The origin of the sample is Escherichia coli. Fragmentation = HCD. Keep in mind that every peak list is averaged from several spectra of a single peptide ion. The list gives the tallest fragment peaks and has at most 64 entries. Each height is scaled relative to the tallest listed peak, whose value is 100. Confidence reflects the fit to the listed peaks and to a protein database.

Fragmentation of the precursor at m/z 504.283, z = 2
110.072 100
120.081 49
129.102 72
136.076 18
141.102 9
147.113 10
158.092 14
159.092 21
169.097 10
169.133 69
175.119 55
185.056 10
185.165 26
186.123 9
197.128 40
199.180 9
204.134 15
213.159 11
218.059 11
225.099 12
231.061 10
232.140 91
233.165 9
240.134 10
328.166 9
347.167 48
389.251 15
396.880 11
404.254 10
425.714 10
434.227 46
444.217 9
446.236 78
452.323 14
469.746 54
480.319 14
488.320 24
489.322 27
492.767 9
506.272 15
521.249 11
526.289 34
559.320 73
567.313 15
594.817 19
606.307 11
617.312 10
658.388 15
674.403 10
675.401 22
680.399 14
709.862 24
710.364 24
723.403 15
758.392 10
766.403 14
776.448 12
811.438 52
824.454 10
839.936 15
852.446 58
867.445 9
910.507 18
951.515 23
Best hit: PVMLYSIGK - 99%
Mods: none; Formula: C47H78N10O12S; Theoretical neutral mass: 1006.5521 Da; Matched intensity: 22%; Bonds covered: 7 of 8; From protein: Sulfate adenylyltransferase subunit 2 (cysD, P21156)
Identified fragments: 129.102 -> y1-H2O; 136.076 -> imm Y; 147.113 -> y1; 169.133 -> a2; 186.123 -> y2-H2O; 197.128 -> b2; 204.134 -> y2; 328.166 -> b3; 404.254 -> y4; 567.313 -> y5; 680.399 -> y6; 811.438 -> y7; 910.507 -> y8